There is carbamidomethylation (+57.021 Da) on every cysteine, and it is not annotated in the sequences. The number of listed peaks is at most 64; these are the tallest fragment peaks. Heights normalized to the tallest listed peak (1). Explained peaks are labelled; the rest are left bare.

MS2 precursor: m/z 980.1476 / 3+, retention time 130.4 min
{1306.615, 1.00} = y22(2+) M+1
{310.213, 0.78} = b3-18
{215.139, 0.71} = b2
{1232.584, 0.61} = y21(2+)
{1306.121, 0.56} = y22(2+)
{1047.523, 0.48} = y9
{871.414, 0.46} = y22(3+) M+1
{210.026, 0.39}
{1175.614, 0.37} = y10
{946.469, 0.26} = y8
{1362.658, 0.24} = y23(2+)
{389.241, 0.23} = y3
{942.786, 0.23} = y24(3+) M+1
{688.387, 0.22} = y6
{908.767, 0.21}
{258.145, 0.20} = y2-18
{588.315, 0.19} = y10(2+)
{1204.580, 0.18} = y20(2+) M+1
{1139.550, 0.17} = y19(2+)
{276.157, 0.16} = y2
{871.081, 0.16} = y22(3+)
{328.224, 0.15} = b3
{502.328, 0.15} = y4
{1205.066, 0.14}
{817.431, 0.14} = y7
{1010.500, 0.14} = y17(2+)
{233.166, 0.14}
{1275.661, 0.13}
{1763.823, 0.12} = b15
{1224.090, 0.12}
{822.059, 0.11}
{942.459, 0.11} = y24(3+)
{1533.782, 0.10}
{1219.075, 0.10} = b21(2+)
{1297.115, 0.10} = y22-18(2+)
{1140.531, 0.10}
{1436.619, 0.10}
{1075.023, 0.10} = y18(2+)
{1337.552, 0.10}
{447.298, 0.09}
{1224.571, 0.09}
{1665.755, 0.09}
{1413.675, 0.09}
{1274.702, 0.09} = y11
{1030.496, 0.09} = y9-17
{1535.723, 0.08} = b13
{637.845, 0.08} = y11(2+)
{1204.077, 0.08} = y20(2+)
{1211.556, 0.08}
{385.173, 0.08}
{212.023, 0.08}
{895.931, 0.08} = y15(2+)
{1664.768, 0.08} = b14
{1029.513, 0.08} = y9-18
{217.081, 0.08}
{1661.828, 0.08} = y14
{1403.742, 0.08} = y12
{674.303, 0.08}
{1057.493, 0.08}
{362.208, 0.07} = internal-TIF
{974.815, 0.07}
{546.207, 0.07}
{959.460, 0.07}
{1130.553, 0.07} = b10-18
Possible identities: {"ITIFGEEETKEEEEVKTEEGEILEK": "99%"}
Error: -0.7 ppm | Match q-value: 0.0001 | Precursor neutral mass: 2937.421 Da | Residues the ladder does not order: T9-K10, G20-E21, E24-K25

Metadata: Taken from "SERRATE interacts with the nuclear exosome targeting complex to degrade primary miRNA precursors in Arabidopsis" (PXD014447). Species: Arabidopsis thaliana. Cleavage enzyme: trypsin. Measurements were performed with Q Exactive as the instrument.